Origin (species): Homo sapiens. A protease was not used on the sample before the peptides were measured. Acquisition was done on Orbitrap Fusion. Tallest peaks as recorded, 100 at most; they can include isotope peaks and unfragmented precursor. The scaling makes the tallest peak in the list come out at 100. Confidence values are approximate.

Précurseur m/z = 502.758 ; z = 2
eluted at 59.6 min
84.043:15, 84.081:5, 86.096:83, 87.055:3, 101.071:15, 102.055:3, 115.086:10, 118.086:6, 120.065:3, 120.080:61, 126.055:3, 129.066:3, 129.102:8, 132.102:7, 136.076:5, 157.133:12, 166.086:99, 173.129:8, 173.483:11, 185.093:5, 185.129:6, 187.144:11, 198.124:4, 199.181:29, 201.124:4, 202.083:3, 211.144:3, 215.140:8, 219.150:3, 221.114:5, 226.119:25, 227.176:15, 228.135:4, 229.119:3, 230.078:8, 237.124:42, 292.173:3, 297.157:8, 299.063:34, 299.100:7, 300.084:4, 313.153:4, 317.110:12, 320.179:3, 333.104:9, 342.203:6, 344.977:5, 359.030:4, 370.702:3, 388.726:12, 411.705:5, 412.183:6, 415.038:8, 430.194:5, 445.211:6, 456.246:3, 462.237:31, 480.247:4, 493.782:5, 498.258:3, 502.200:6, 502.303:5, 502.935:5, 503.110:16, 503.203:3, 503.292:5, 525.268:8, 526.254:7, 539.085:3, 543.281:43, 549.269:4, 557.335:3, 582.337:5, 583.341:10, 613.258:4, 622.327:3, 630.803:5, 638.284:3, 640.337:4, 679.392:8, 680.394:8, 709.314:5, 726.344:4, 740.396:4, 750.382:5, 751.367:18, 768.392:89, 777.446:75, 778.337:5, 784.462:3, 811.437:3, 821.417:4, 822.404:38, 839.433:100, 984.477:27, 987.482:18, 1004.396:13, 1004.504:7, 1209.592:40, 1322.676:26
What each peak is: 166.09: y1 +F, 237.12: y2 +A, 462.24: y4 +PQ, 549.27: y5 +S, 778.34: y7 +DN, 227.18: b2 +II, 342.20: b3 +D, 456.25: b4 +N, 543.28: b5 +S, 640.34: b6 +P, 768.39: b7 +Q, 839.43: b8 +A, 445.21: y4-NH3, 525.27: b5-H2O, 526.25: b5-NH3, 622.33: b6-H2O, 750.38: b7-H2O, 751.37: b7-NH3, 821.42: b8-H2O, 822.40: b8-NH3, 199.18: a2, 740.40: a7, 811.44: a8, 1004.50: precursor, 185.09: int(SP), 198.12: int(PQ-CO), 201.12: int(ID-CO), 202.08: int(NS), 226.12: int(PQ), 229.12: int(ID), 230.08: int(DN), 297.16: int(PQA), 299.10: int(DNS-H2O), 313.15: int(SPQ), 317.11: int(DNS), 430.19: int(IDNS), 84.04: immonium Q-NH3, 86.10: immonium L/I, 87.06: immonium N, 101.07: immonium Q, 120.08: immonium F
Possible identities: {"IIDNSPQAF": "near certain"}
Elemental formula: C45H69N11O15; Intensity explained: 61%; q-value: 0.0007; Protein match: CTD small phosphatase-like protein 2 (CTDSPL2, Q05D32); Organism: Homo sapiens; Residues whose order the peaks leave open: none